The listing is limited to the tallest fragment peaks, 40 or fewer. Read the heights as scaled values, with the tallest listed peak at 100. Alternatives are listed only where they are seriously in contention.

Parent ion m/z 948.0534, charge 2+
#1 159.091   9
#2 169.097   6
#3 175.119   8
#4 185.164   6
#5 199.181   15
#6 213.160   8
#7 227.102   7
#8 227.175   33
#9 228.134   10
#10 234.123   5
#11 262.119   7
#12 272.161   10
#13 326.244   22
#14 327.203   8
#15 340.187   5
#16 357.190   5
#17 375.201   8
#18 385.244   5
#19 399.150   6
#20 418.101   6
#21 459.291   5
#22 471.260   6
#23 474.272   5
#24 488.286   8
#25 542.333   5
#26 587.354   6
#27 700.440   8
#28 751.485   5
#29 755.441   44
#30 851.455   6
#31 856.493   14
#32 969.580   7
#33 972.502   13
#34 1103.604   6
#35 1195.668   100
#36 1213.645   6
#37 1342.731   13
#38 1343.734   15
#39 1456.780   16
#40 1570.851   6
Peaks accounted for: 1195.67: y11; 755.44: y7; 227.18: b2; 326.24: b3; 1456.78: y13; 1343.73: y12 13C; 199.18: a2; 856.49: y8; 1342.73: y12; 228.13: LN internal; 375.20: LNF internal; 175.12: y1; 213.16: LV internal; 327.20: VLN internal; 700.44: b6; 969.58: y9; 262.12: NF internal; 227.10: PE internal; 185.16: LV-CO internal; 340.19: PEL internal; 234.12: NF-CO internal; 474.27: VLNF internal
First choice: LLVLNFPELTPPTTIAR
Chance of being right: 99%
Modified residues: none | Formula: C89H147N21O24 | Theoretical neutral mass: 1894.0928 Da | Error: -0.3 ppm | Matched intensity: 75% | Backbone bonds with an ion: 9 of 16 | Source protein: Glutathione synthetase (gshB, Q5LWE1) | Protein positions: 124-140 | Neutral mass: 1894.092 Da

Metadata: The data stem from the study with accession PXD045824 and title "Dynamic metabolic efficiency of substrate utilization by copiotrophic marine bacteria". Species in the dataset: Alteromonas macleodii and Ruegeria pomeroyi DSS-3. Sample conditions: strain: DSS-3; material: cells; medium: acetate. Protease for the digest: trypsin. MS/MS acquired on Orbitrap Fusion.